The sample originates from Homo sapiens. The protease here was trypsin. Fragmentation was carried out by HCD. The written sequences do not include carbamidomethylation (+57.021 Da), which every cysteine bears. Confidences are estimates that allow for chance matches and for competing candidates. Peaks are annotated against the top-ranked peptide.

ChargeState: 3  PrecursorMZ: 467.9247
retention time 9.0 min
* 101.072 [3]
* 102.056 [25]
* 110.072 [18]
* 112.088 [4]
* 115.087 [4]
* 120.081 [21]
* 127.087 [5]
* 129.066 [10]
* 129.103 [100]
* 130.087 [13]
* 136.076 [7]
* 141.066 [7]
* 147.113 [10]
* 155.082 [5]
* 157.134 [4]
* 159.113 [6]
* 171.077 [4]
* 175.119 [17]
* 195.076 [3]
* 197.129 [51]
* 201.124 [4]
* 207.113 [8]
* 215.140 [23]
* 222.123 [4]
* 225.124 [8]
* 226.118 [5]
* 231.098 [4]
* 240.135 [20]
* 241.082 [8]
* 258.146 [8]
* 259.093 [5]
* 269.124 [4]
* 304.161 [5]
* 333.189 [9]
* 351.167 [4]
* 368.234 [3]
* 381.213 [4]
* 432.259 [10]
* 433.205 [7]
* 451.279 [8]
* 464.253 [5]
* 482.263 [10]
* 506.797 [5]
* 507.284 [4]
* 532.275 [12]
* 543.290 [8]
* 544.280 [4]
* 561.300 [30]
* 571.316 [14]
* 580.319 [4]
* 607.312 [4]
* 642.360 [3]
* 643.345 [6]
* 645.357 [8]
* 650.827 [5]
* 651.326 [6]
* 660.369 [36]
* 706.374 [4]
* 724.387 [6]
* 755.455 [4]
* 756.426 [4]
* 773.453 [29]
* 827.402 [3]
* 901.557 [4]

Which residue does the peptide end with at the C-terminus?
K (lysine).

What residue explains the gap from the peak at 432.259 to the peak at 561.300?
The spacing comes out at 129.041. That corresponds to glutamate (E), residue mass 129.043.

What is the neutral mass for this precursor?
(m/z − 1.00728) × 3 = 1400.752 Da.

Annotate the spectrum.
147.113 y1; 432.259 y3; 561.300 y4; 660.369 y5; 773.453 y6; 451.279 y7^2; 580.319 y9^2; 129.103 y1-H2O; 130.087 y1-NH3; 258.146 y2-H2O; 543.290 y4-H2O; 642.360 y5-H2O; 643.345 y5-NH3; 756.426 y6-NH3; 506.797 y8-H2O^2; 507.284 y8-NH3^2; 571.316 y9-H2O^2; 225.124 b2-H2O; 724.387 b6-H2O; 102.056 a1; 215.140 a2; 112.088 Imm-R-NH3

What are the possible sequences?
ELEEKLVEREK (99%)

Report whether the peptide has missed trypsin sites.
Count: 2. Location: after K5 and R9.

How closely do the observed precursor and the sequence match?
+0.8 ppm, based on a calculated m/z of 467.9243.